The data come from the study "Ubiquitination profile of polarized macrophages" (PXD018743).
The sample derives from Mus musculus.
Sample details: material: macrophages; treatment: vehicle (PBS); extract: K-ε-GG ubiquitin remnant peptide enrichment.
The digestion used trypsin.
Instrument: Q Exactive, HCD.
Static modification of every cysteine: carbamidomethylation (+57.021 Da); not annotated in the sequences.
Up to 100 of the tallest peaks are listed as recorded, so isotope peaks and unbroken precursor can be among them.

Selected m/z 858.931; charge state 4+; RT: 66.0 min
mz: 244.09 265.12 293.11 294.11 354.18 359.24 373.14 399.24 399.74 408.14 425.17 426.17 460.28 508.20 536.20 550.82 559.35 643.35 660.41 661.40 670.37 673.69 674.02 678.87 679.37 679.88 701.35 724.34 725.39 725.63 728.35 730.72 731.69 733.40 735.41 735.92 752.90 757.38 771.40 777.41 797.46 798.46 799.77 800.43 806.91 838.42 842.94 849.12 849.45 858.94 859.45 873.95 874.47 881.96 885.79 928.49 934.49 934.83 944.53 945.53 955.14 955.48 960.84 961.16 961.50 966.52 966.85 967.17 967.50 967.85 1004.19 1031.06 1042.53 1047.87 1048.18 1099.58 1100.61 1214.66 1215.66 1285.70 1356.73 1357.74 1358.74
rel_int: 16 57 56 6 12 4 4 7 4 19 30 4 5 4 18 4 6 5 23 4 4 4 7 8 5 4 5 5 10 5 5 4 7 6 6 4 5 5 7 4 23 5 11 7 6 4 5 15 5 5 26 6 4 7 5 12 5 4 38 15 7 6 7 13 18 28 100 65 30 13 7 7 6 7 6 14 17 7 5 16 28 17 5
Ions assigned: 359.24 y3 | 460.28 y4 | 559.35 y5 | 660.41 y6 | 797.46 y7 | 399.24 y7^2+ | 944.53 y8 | 1100.61 y10 | 550.82 y10^2+ | 1214.66 y11 | 1285.70 y12 | 643.35 y12^2+ | 1356.73 y13 | 678.87 y13^2+ | 735.41 y14^2+ | 873.95 y16^2+ | 799.77 y21^3+ | 966.52 y25^3+ | 293.11 b2 | 408.14 b3 | 536.20 b4 | 670.37 y13-NH3^2+ | 265.12 a2 | 508.20 a4 | 244.09 int(DQ) | 354.18 int(QPQ) | 373.14 int(EDQ) | 294.11 b2 M+1 | 399.74 y7^2+ M+1 | 679.37 y13^2+ M+1 | 679.88 y13^2+ M+2 | 798.46 y7 M+1 | 945.53 y8 M+1 | 1215.66 y11 M+1 | 1357.74 y13 M+1 | 1358.74 y13 M+2
Putative peptide: YEDQPQQFSIHK[+114.0429]ANYIAANGVFHTVTALR
Confidence: confident
Could also be: n/a
PTMs: a diglycine remnant of ubiquitin on K12 | Molecular formula: C154H230N44O46 | Theoretical neutral mass: 3431.7011 Da | Explained intensity: 48% | Cleavages seen: 16 of 28 | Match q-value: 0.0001 | Protein: Stabilin-1 (Stab1, Q8R4Y4) | Protein positions: 467-495 | Protein's organism: Mus musculus